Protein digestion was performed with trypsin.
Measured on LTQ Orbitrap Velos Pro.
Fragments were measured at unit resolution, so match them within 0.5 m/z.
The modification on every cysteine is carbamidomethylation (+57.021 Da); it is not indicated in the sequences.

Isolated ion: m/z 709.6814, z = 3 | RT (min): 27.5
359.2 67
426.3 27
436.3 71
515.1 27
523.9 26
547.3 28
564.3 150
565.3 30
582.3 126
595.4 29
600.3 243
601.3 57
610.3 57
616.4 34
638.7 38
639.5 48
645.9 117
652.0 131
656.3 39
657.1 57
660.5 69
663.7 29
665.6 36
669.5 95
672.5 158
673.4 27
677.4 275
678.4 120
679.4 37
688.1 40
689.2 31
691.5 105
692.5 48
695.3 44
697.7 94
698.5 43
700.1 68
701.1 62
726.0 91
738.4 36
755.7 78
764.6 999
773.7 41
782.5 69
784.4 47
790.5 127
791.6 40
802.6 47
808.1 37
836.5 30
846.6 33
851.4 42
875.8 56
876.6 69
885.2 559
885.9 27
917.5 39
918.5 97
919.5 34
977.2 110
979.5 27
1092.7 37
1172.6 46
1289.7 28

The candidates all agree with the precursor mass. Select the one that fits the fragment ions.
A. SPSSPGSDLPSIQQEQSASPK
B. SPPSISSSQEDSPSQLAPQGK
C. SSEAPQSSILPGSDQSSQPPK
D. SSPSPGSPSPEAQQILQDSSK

Option D: SSPSPGSPSPEAQQILQDSSK.

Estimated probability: 0.99
Peak identities:
359.2 → b4+
436.3 → y4+
547.3 → y5-NH3+
564.3 → y5+
565.3 → y5+ iso1
582.3 → b7-H2O+
600.3 → b7+
601.3 → b7+ iso1
669.5 → b14++
672.5 → y12++
677.4 → y6+
678.4 → y6+ iso1
726.0 → b15++
764.6 → y14++
782.5 → b16++
784.4 → b9+
790.5 → y7+
791.6 → y7+ iso1
808.1 → y15++
836.5 → y16++
846.6 → b17++
885.2 → y17++
918.5 → y8+
977.2 → y19++